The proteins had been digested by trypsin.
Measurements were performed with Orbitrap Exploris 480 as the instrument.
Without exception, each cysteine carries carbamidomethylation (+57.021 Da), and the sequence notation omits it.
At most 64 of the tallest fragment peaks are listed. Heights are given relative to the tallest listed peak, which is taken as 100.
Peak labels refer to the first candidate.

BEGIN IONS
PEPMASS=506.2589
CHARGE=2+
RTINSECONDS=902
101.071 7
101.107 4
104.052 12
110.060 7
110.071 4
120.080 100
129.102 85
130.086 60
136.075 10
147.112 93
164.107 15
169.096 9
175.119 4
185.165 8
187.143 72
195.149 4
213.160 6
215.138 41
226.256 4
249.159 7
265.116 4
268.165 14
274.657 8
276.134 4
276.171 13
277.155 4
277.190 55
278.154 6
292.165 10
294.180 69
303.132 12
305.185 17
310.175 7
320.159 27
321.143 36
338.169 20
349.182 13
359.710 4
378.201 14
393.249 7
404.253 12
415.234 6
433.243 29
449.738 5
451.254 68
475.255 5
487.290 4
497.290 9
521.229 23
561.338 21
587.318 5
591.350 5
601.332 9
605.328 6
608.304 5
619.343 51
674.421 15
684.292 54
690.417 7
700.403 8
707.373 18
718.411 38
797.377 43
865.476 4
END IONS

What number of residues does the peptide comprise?
9 residues long.

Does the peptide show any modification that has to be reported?
No reportable modification.

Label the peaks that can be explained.
| m/z | ion |
|---|---|
| 175.119 | y(1) +R |
| 349.182 | y(3) +SS |
| 521.229 | y(5) +GD |
| 684.292 | y(6) +Y |
| 797.377 | y(7) +I |
| 215.138 | b(2) +TI |
| 187.143 | a(2) |
| 136.075 | Imm-Y |

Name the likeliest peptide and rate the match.
TIIYGDSSR
Probability correct: 99%

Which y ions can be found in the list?
y1, y3, y5, y6 and y7.

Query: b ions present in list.
b2.